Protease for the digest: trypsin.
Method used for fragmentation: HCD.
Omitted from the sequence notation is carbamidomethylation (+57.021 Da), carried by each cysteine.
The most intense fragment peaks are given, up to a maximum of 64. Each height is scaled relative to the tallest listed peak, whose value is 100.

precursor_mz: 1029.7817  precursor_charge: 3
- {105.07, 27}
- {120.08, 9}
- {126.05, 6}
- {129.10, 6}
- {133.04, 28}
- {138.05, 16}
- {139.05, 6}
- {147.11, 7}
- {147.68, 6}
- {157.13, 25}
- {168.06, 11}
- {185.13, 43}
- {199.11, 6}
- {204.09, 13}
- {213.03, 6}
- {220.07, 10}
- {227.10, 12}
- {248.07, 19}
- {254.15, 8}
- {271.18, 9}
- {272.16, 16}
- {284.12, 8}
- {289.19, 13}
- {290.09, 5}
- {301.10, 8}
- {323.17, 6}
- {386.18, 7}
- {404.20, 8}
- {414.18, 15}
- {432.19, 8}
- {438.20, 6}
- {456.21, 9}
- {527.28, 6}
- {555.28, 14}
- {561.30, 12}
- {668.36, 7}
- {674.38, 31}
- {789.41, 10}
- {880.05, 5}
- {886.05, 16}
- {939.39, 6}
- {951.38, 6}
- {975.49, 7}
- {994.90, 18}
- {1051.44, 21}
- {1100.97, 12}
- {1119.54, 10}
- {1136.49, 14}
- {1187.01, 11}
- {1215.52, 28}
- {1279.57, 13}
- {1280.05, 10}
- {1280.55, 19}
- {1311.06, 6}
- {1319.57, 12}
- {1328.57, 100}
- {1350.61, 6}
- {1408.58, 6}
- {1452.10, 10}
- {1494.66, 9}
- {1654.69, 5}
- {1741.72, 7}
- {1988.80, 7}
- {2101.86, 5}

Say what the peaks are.
1328.57,y24++
185.13,b2
674.38,y5
133.04,immonium C(cam)
1215.52,y22++
157.13,a2
1051.44,y18++
248.07,int(SC)
1280.55,y23++ iso1
994.90,y17++
272.16,b3
414.18,b4-H2O
1136.49,y20++
555.28,int(PEGTAV)
1279.57,y10
1319.57,y24-H2O++
1100.97,y19++
561.30,y4
227.10,int(PE)
1187.01,y21++
220.07,int(SC-CO)
789.41,y6
1119.54,y9
1452.10,y26++
1280.05,y23++
1494.66,y13
456.21,int(PEGTA)
432.19,b4
284.12,int(PEG)
254.15,b3-H2O
404.20,a4
1988.80,y17
147.11,y1
1741.72,y15
975.49,y7
951.38,y16++
1350.61,y11
939.39,y25+++
199.11,int(PE-CO)
1408.58,y25++
129.10,y1-H2O
2101.86,y18
1654.69,y14

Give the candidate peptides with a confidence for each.
LASCPEGTAVLSCSCGSACGSWDIREEK (confidence 0.99)